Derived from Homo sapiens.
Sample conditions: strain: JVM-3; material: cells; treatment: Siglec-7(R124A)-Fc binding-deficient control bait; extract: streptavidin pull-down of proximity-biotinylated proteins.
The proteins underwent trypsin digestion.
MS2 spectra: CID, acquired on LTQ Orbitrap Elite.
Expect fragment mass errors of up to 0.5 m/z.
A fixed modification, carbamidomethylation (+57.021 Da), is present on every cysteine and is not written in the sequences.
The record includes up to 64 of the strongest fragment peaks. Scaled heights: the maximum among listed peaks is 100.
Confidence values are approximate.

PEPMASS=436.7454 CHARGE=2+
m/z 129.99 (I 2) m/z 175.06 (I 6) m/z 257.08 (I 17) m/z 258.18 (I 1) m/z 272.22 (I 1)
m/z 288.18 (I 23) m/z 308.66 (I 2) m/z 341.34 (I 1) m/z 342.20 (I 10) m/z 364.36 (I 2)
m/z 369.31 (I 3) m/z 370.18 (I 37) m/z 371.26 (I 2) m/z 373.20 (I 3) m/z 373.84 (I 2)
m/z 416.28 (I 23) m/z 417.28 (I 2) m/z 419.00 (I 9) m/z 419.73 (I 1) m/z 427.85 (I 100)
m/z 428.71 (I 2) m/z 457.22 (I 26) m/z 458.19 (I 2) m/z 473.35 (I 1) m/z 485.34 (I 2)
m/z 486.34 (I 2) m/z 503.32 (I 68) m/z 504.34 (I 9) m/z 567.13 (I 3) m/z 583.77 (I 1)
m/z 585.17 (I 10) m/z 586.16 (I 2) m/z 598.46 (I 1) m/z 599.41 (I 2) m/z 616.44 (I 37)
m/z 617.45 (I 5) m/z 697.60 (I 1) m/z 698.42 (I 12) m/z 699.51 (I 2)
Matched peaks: 175.06 (y1 +R); 288.18 (y2 +L); 416.28 (y3 +Q); 503.32 (y4 +S); 616.44 (y5 +L); 373.20 (y6^2 +E); 257.08 (b2 +[Formyl]-VE); 370.18 (b3 +L); 457.22 (b4 +S); 585.17 (b5 +Q); 698.42 (b6 +L); 485.34 (y4-18); 364.36 (y6-18^2); 567.13 (b5-18); 342.20 (a3); 427.85 (precursor-18^2); 371.26 (b3 isotope); 417.28 (y3 isotope); 458.19 (b4 isotope); 504.34 (y4 isotope); 586.16 (b5 isotope); 617.45 (y5 isotope); 699.51 (b6 isotope)
Proposed peptide: [Formyl]-VELSQLR
Estimated probability: 0.90
Mods: formylation on the N-terminus; Elemental formula: C37H65N11O13; Monoisotopic mass: 871.4763 Da; Error: -0.1 ppm; Share of listed intensity explained: 93%; Bonds covered: 6 of 6; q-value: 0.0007; Order taken from the database: none